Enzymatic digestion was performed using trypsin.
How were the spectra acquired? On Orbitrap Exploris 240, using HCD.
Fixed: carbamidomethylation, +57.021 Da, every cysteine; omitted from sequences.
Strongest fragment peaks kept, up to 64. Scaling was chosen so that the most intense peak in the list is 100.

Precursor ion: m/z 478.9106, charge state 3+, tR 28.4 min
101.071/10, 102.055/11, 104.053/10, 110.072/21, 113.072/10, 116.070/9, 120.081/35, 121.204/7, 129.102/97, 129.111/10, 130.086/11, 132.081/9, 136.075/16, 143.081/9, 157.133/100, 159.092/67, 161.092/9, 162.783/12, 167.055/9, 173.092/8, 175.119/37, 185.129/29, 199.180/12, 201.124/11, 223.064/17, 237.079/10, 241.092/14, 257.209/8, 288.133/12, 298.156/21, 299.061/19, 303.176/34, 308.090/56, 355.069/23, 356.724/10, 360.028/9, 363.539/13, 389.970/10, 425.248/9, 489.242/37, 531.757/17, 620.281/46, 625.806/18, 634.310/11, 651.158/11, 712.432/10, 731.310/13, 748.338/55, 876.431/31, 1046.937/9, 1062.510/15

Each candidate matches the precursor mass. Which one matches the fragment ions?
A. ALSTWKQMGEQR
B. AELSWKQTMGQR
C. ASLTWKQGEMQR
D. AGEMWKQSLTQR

ALSTWKQMGEQR, option A. How many b and y ions does each candidate match? 10 for A, 2 for B, 7 for C and 2 for D.

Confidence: 99%
Peak labels: imm Q = 101.071; imm E = 102.055; imm M = 104.053; a2 = 157.133; imm W = 159.092; y1 = 175.119; b2 = 185.129; internal-LS = 201.124; internal-TW = 288.133; y2 = 303.176; y4 = 489.242; y8(2+) = 531.757; y5 = 620.281; y10(2+) = 625.806; y6-NH3 = 731.310; y6 = 748.338; y7 = 876.431; y8 = 1062.510